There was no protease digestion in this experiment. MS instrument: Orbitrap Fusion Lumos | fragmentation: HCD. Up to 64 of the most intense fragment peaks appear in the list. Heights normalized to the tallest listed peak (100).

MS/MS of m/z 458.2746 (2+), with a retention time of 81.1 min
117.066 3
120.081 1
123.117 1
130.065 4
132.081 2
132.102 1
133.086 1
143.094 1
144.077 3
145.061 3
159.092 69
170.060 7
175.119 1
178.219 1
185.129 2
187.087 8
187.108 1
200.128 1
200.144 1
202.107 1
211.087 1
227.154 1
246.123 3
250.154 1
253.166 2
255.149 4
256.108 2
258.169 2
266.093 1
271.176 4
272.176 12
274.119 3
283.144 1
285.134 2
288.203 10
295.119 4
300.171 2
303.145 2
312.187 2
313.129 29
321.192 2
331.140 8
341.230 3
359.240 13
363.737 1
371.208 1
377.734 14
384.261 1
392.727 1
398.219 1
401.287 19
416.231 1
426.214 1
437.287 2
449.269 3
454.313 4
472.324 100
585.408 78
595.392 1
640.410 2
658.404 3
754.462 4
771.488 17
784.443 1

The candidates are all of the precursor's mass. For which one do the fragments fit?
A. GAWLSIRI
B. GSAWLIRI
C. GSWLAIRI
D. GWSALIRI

C, i.e. GSWLAIRI. Matched b and y ions by option: 5 for A, 7 for B, 10 for C and 7 for D.

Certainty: 85%
Next best: GSWLLARI (prob. 15%)
Peak identities, taking the likeliest candidate: a2 117.066; y1 132.102; b2 145.061; immonium W 159.092; internal-LA 185.129; internal-SW-CO 246.123; internal-SW-H2O 256.108; y2-NH3 271.176; internal-WL-CO 272.176; internal-SW 274.119; y2 288.203; internal-WL 300.171; a3 303.145; b3-H2O 313.129; b3 331.140; internal-AIR 341.230; internal-WLA 371.208; y6-NH3(2+) 377.734; y3-NH3 384.261; b7(2+) 392.727; y3 401.287; b4-H2O 426.214; prec-H2O(2+) 449.269; y4-H2O 454.313; y4 472.324; y5 585.408; y6-NH3 754.462; y6 771.488; b7 784.443